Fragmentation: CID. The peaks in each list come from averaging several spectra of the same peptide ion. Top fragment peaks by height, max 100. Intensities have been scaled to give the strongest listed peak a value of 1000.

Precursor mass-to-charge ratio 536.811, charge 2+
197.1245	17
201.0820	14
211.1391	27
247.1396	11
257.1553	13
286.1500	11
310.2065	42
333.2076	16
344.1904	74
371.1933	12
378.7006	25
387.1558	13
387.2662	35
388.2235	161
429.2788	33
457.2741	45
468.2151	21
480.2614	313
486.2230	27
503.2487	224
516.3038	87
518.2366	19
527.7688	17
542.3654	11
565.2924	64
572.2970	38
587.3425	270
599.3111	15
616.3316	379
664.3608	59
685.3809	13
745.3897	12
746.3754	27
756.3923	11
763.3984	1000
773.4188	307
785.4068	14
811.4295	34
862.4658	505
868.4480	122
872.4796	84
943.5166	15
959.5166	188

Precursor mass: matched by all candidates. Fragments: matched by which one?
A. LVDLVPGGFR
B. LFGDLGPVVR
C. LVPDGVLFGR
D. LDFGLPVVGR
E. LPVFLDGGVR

It is E, LPVFLDGGVR. The matched b and y ions number 2 for A, 2 for B, 4 for C, 2 for D and 11 for E.

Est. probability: 99%
Peak annotations: int PV (197.1245); b2 (211.1391); int VF (247.1396); y2-17 (257.1553); b3 (310.2065); int PVF (344.1904); y4 (388.2235); a4 (429.2788); b4 (457.2741); y9^2+ (480.2614); y5-17 (486.2230); y5 (503.2487); int PVFLD (572.2970); y6-17 (599.3111); y6 (616.3316); b6 (685.3809); y7-18 (745.3897); y7-17 (746.3754); y7 (763.3984); y8 (862.4658); y9 (959.5166)